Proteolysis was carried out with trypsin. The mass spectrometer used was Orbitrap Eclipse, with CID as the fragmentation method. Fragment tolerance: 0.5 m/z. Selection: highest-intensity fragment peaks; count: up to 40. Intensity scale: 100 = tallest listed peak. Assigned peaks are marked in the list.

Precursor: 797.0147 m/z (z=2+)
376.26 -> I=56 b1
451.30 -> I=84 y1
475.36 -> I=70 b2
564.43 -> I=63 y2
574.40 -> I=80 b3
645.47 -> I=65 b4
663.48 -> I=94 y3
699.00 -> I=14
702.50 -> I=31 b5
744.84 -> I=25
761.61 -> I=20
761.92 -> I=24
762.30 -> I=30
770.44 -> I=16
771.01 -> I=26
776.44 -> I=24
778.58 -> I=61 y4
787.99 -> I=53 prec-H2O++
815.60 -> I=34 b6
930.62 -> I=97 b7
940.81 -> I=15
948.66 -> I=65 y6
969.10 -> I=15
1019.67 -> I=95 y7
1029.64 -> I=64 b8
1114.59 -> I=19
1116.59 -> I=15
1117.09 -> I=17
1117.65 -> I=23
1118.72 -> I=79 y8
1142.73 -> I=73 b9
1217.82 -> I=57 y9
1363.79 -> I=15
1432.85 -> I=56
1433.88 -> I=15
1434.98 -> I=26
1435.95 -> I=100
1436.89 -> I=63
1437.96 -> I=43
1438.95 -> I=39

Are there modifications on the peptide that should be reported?
Yes: a TMTpro tag on the N-terminus and a TMTpro tag on K10.

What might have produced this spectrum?
(tmtpro)-AVVAGIDVLK(tmtpro) (near certain)

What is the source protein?
ABC-type xenobiotic transporter (KY5_5100, A0A291QEY0), residues 61 to 70.

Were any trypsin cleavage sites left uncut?
There are none.

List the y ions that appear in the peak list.
y1, y2, y3, y4, y6, y7, y8 and y9.